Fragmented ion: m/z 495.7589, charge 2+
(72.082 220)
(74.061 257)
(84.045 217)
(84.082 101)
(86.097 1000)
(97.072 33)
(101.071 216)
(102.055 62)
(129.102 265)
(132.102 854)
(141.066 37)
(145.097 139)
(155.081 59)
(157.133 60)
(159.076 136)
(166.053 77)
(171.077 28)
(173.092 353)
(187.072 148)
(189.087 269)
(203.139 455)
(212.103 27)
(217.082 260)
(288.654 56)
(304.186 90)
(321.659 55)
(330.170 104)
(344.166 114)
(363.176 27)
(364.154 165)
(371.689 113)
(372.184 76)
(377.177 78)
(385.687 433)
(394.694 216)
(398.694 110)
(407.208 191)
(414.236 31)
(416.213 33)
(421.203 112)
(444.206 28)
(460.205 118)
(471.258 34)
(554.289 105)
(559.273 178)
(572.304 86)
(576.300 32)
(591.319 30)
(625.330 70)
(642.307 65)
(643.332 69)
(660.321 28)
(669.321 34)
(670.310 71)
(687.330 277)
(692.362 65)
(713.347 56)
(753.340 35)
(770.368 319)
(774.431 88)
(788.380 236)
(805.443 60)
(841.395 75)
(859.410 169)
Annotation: 72.082 [V immonium], 74.061 [T immonium], 84.045 [E-H2O immonium], 84.082 [K-NH3 immonium], 86.097 [L/I immonium], 101.071 [Q immonium], 102.055 [E immonium], 132.102 [y1], 145.097 [TA-CO internal], 155.081 [TA-H2O internal], 173.092 [TA internal], 189.087 [a2], 203.139 [y2], 217.082 [b2], 304.186 [y3], 344.166 [b6^2], 385.687 [b7-H2O^2], 394.694 [b7^2], 414.236 [y4-H2O], 421.203 [b8-H2O^2], 444.206 [DVQT internal], 460.205 [b4], 471.258 [KDVQ internal], 559.273 [b5], 669.321 [b6-H2O], 670.310 [b6-NH3], 687.330 [b6], 770.368 [b7-H2O], 774.431 [y7], 788.380 [b7], 841.395 [b8-H2O], 859.410 [b8]
What it could be:
  SEKDVQTAL - very strong
Explained intensity: 74%; Backbone bonds with an ion: 6 of 8; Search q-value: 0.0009; Taxon: Homo sapiens; Order taken from the database: S1-E2, K3-D4

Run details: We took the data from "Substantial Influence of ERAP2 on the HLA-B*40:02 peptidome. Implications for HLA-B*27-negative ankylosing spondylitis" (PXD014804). In terms of species, the sample is from Homo sapiens. Experimental condition: strain: HMy2.C1R transfected with HLA-B*40:02; material: B lymphoblastoid cells; extract: HLA class I-bound peptides (W6/32 immunoaffinity, acid elution). Undigested sample; no protease applied. The measurements used Q Exactive as the mass spectrometer and HCD for fragmentation.